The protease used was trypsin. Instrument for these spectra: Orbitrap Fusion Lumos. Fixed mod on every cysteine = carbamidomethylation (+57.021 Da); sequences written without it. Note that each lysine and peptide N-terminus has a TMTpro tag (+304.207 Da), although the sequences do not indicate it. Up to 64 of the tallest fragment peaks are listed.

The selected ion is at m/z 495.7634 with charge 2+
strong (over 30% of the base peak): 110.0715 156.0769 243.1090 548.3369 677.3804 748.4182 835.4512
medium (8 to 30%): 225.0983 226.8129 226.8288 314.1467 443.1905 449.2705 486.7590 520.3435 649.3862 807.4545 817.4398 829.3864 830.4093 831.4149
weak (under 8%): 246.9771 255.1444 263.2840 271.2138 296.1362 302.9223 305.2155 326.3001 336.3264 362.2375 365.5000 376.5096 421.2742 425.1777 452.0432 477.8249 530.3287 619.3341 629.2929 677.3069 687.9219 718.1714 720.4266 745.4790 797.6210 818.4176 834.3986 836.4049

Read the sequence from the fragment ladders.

For precursor m/z 495.7634 and charge 2+: neutral mass 989.512 Da.

y series, reading in from the C-terminus, initial value water plus a proton (19.018):
y1 156.0769: +137.0591 = H
y2 243.1090: +87.0321 = S
y3 314.1467: +71.0377 = A
y4 443.1905: +129.0438 = E
y6 629.2929: +186.1024 = a gap (could be S + V, in either order)
MH+ exceeds the last y ion by 361.23, corresponding to G with the terminal +304.21

From a start of one proton (1.007), the b ions read from the N-terminal end:
b1 362.2375: +361.2302 = G with the terminal +304.21
b2 449.2705: +87.0330 = S
b3 548.3369: +99.0664 = V
b4 677.3804: +129.0435 = E
b5 748.4182: +71.0378 = A
b6 835.4512: +87.0330 = S
MH+ minus water minus the last b ion: 137.06 = H

Matched to GSVEASH, 989.510 Da calc.

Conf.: secure, 99%
Peaks accounted for:
m/z 110.0715: H immonium
m/z 156.0769: y1
m/z 225.0983: y2-H2O
m/z 243.1090: y2
m/z 296.1362: y3-H2O
m/z 305.2155: whole tag
m/z 314.1467: y3
m/z 362.2375: b1
m/z 421.2742: a2
m/z 425.1777: y4-H2O
m/z 443.1905: y4
m/z 449.2705: b2
m/z 486.7590: precursor-H2O(2+)
m/z 520.3435: a3
m/z 530.3287: b3-H2O
m/z 548.3369: b3
m/z 629.2929: y6
m/z 649.3862: a4
m/z 677.3804: b4
m/z 720.4266: a5
m/z 748.4182: b5
m/z 807.4545: a6
m/z 817.4398: b6-H2O
m/z 835.4512: b6